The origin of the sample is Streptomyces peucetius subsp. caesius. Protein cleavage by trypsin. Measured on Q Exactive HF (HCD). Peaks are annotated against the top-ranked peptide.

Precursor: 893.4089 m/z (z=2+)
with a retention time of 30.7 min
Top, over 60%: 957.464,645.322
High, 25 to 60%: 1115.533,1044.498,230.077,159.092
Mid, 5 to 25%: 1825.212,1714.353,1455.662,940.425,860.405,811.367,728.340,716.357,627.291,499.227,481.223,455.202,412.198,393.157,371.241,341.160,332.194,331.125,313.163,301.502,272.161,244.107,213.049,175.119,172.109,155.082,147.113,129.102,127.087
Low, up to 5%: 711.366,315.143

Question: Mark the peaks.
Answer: y1 +K = 147.113; y3 +GQ = 332.194; y6 +PSE = 645.322; y7 +A = 716.357; y9 +GS = 860.405; y10 +P = 957.464; y11 +S = 1044.498; y12 +A = 1115.533; y15++ +PGW = 728.340; b2 +ND = 230.077; b3 +T = 331.125; y1-H2O = 129.102; y10-NH3 = 940.425; b2-NH3 = 213.049; PG-CO internal = 127.087; PG internal = 155.082; GW internal = 244.107; GWA internal = 315.143; PGW internal = 341.160; PGWA internal = 412.198; PGWAS internal = 499.227; immonium W = 159.092

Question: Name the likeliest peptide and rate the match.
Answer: NDTPGWASPGSAPSEGQK (confidence 0.99)

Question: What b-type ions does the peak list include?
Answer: b2 and b3.

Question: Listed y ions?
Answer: y1, y3, y6, y7, y9, y10, y11, y12 and y15.

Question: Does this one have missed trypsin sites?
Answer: No, none.

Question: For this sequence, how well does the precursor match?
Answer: Error in ppm: +3.7 (calculated m/z 893.4056).